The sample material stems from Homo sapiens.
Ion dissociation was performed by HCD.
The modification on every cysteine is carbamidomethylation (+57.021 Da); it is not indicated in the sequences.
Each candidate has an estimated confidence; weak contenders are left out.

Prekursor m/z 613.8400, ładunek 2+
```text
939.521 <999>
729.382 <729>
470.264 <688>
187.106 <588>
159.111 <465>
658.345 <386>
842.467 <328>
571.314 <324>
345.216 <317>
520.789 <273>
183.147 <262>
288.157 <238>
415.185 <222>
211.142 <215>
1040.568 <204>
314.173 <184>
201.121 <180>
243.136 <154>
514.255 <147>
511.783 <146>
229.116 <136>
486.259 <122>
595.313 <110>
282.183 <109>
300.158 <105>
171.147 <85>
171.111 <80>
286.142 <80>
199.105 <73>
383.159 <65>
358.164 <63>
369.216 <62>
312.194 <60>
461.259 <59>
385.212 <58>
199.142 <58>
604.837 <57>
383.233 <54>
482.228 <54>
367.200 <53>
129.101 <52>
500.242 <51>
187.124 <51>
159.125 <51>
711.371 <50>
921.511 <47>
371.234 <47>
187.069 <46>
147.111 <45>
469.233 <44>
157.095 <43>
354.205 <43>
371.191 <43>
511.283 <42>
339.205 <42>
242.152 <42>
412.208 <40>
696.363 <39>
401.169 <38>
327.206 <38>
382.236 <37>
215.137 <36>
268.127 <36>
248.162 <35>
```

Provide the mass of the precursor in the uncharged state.
The expression (m/z − 1.00728) × 2 evaluates to 1225.665 Da.

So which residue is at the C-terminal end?
Lysine (K).

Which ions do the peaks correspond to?
248.162	y2
282.183	int(PLA)
288.157	b3
312.194	int(TPL)
327.206	y3-H2O
345.216	y3
367.200	b4-H2O
369.216	int(PLAS)
383.233	int(TPLA)
385.212	b4
461.259	y9-H2O 2+
470.264	y9 2+
511.783	y10-H2O 2+
520.789	y10 2+
571.314	y5
595.313	int(PLASPE)
604.837	p-H2O 2+
658.345	y6
711.371	y7-H2O
729.382	y7
842.467	y8
921.511	y9-H2O
939.521	y9
1040.568	y10

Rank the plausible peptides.
SVTPLASPEPTK 0.99

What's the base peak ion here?
That peak, m/z 939.521, is y9: the last 9 residues (PLASPEPTK), charge 1+.

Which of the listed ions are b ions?
b3 and b4.

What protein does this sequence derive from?
6-phosphofructo-2-kinase/fructose-2,6-bisphosphatase 3 (PFKFB3, Q16875), residues 461 to 472.

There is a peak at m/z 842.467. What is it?
Peak m/z 842.467 -> y8: the last 8 residues (LASPEPTK), charge 1+.